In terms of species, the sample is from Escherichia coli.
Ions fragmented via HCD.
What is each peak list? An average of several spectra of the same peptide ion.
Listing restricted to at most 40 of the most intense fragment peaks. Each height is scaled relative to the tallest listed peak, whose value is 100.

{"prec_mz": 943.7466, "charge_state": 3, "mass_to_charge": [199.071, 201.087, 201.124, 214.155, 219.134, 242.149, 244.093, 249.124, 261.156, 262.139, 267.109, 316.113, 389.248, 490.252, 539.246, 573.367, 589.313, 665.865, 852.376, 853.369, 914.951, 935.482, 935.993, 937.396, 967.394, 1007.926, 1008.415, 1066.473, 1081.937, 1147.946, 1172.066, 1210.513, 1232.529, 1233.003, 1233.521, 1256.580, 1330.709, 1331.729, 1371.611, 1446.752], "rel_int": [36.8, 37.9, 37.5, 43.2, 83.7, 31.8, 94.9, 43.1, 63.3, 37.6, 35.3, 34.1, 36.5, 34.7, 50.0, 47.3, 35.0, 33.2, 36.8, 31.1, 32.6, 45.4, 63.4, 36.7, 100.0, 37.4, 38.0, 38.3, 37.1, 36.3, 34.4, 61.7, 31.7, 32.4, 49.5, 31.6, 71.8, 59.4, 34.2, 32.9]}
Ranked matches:
* EHAYMAHC[+57.0215]HLLEHEDTGMMLGFTV | 60%
* something else | 40%
Annotation: y2 219.13, b2 267.11, b15^2+ 937.40, b18^2+ 1081.94, b21^2+ 1232.53, y2-H2O 201.12